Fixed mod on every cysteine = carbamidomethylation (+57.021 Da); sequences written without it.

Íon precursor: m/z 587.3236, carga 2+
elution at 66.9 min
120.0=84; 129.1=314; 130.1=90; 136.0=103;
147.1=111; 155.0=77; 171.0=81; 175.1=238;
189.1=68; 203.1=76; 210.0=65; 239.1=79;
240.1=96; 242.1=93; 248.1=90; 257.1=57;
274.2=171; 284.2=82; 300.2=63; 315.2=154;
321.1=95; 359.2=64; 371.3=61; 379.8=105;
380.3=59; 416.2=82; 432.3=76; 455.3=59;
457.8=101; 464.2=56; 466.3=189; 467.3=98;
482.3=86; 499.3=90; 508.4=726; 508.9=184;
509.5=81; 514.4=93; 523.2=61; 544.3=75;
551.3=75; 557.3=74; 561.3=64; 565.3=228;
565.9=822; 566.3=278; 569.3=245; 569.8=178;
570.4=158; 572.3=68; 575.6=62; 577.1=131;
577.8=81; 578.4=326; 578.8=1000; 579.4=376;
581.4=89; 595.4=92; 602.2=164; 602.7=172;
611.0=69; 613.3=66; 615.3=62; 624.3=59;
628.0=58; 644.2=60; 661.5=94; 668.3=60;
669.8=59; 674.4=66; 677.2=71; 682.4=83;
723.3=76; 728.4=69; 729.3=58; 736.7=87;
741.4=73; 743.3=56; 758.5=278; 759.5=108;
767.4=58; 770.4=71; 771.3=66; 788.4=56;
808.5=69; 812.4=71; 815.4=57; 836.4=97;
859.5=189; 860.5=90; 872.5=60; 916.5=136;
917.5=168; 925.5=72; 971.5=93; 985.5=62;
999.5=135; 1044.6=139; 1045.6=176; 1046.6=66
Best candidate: [Carbamyl]-DRTPPLLYR
Estimated probability: 60%
Not ruled out: none in contention
Observed mass: 1172.633 Da
Identified fragments:
- y1, 175.1
- y5, 661.5
- y6, 758.5
- y6^2+, 379.8
- y7, 859.5
- y8^2+, 508.4
- b2, 315.2
- b3, 416.2
- b6, 723.3
- b7, 836.4
- b8, 999.5
- y2-NH3, 321.1
- y6-NH3, 741.4
- a7, 808.5
- precursor-H2O^2+, 578.4
- Y immonium, 136.0
- y6 iso1, 759.5
- y7 iso1, 860.5

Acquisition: The sample under study is from Homo sapiens. Cleavage enzyme: trypsin. Mass spectrometer Orbitrap Fusion Lumos, fragmentation HCD. Fragment tolerance: 0.5 m/z.